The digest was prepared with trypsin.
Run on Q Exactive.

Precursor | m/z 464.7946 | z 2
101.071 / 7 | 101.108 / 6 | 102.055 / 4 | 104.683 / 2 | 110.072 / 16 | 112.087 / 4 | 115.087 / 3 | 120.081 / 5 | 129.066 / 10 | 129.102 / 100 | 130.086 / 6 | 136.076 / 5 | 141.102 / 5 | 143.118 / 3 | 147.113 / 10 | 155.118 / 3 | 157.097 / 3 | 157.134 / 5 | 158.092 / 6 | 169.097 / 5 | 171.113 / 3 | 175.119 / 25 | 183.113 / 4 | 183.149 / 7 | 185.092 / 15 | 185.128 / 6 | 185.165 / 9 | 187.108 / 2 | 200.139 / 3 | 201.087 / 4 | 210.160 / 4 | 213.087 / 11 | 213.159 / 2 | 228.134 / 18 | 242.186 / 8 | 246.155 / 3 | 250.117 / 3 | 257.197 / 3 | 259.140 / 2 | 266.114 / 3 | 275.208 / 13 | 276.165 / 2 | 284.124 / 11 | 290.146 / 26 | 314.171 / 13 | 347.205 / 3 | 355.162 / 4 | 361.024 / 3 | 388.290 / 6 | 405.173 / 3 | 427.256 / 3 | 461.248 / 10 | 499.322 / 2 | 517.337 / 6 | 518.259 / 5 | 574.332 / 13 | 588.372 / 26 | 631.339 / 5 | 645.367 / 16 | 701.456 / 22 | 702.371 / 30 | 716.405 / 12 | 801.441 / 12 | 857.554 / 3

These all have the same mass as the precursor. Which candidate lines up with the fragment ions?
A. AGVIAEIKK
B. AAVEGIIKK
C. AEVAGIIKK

Choice A (AGVIAEIKK). Matched b and y fragment ions: 9 for A, 4 for B and 5 for C.

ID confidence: secure, 99%
What each peak is: {"a2": 101.071, "imm(K)": 101.108, "imm(E)": 102.055, "b2": 129.066, "y1-18": 129.102, "y1-17": 130.086, "y1": 147.113, "a3": 200.139, "b3": 228.134, "y2-18": 257.197, "y2": 275.208, "IAE internal": 314.171, "y3": 388.290, "IAEI internal": 427.256, "y4-18": 499.322, "y4": 517.337, "y5": 588.372, "y6": 701.456, "y8": 857.554}